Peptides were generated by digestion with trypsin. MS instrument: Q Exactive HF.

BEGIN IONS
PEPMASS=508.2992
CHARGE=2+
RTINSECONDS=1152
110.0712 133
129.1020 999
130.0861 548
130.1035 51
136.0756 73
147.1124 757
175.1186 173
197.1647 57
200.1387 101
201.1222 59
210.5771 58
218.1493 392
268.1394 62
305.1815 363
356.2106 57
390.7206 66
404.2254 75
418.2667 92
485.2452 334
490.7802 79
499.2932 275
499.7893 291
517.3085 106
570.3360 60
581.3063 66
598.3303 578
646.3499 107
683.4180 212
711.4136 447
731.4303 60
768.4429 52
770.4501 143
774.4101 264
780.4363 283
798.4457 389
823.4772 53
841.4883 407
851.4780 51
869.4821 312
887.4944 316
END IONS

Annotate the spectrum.
129.1020 is y1-H2O; 130.0861 is y1-NH3; 130.1035 is y1-H2O isotope; 147.1124 is y1; 200.1387 is y2-H2O; 201.1222 is y2-NH3; 218.1493 is y2; 268.1394 is b2-NH3; 305.1815 is y3; 390.7206 is b7-H2O++; 418.2667 is y4; 485.2452 is b4; 499.2932 is precursor-H2O++; 499.7893 is precursor-NH3++; 570.3360 is a5; 581.3063 is b5-NH3; 598.3303 is b5; 683.4180 is a6; 711.4136 is b6; 731.4303 is y7; 770.4501 is a7; 780.4363 is b7-H2O; 798.4457 is b7; 841.4883 is a8; 851.4780 is b8-H2O; 869.4821 is b8

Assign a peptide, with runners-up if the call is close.
- QRAEILSAK, confident, 99%

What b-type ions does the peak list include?
b4, b5, b6, b7 and b8.

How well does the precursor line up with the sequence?
Calculation gives m/z 508.2984, hence an error of +1.6 ppm.

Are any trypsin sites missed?
Total missed: 1 (after R2).